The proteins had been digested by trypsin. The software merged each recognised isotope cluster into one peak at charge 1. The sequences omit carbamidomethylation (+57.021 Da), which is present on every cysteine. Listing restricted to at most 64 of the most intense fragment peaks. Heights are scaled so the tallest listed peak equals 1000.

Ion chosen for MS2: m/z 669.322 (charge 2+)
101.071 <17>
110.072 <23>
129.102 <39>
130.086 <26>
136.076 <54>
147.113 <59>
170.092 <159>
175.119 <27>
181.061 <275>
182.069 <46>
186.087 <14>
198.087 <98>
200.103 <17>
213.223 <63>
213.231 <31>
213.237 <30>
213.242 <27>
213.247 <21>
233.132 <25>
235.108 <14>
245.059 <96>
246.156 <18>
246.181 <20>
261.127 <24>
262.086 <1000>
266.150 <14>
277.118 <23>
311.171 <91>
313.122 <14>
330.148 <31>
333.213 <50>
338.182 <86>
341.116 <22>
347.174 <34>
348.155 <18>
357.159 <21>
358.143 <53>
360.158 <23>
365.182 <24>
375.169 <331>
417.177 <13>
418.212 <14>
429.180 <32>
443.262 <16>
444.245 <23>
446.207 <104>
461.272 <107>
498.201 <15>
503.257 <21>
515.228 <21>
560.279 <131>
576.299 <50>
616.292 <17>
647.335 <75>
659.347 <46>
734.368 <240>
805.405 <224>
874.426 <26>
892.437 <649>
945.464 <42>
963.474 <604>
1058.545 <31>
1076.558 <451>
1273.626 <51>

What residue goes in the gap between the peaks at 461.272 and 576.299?
gap=115.027; residue=aspartate (D); residue mass=115.027

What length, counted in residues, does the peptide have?
13 amino acid residues.

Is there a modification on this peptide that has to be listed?
Yep: oxidation on M2.

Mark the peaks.
147.113 [y1 +K], 246.181 [y2 +V], 333.213 [y3 +S], 461.272 [y4 +Q], 576.299 [y5 +D], 647.335 [y6 +A], 734.368 [y7 +S], 805.405 [y8 +A], 892.437 [y9 +S], 963.474 [y10 +A], 1076.558 [y11 +L], 262.086 [b2 +NM(+15.99)], 375.169 [b3 +L], 446.207 [b4 +A], 129.102 [y1-H2O], 130.086 [y1-NH3], 443.262 [y4-H2O], 444.245 [y4-NH3], 874.426 [y9-H2O], 945.464 [y10-H2O], 1058.545 [y11-H2O], 198.087 [b2-CH4SO], 245.059 [b2-NH3], 311.171 [b3-CH4SO], 357.159 [b3-H2O], 358.143 [b3-NH3], 429.180 [b4-NH3], 515.228 [b5-H2O], 347.174 [a3], 418.212 [a4], 233.132 [internal M(+15.99)L-CO], 261.127 [internal M(+15.99)L], 101.071 [imm. Q]

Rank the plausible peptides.
NM(+15.99)LASASADQSVK
P(correct): 99%
Other contenders: nothing close

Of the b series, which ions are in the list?
b2, b3 and b4.

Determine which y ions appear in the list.
y1, y2, y3, y4, y5, y6, y7, y8, y9, y10 and y11.